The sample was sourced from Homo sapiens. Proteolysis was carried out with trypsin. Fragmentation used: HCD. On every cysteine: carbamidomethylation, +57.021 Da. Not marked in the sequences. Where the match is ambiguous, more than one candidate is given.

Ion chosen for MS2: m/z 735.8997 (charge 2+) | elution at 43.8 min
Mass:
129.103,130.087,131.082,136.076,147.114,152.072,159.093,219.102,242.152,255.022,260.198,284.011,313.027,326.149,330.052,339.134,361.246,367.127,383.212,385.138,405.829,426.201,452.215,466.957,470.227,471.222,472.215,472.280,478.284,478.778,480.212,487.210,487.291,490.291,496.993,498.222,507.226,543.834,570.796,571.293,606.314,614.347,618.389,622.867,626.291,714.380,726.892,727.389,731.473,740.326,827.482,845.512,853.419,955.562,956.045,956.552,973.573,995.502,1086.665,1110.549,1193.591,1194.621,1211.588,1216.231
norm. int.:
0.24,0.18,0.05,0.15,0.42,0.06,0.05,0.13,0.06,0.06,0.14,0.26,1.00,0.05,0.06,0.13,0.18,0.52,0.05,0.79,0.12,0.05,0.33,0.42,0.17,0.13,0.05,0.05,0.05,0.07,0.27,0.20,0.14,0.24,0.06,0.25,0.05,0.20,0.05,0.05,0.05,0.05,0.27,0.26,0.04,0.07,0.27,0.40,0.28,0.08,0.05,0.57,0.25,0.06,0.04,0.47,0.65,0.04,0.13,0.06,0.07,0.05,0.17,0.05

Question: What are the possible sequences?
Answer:
1. (pyro)-QDGTIQNLKETLK | confident, 99%

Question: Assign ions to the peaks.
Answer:
147.11 → y_1
260.20 → y_2
361.25 → y_3
490.29 → y_4
618.39 → y_5
731.47 → y_6
845.51 → y_7
973.57 → y_8
487.29 → y_8 2+
1086.67 → y_9
543.83 → y_9 2+
622.87 → y_11 2+
385.14 → b_4
498.22 → b_5
740.33 → b_7
853.42 → b_8
1110.55 → b_10
1211.59 → b_11
129.10 → y_1-H2O
130.09 → y_1-NH3
472.28 → y_4-H2O
955.56 → y_8-H2O
956.55 → y_8-NH3
478.28 → y_8-H2O 2+
478.78 → y_8-NH3 2+
367.13 → b_4-H2O
480.21 → b_5-H2O
1193.59 → b_11-H2O
470.23 → a_5
726.89 → prec-H2O 2+
727.39 → prec-NH3 2+
242.15 → int(IQ)

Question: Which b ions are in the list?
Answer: b4, b5, b7, b8, b10 and b11.

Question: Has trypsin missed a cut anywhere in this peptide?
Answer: 1 missed: after K9.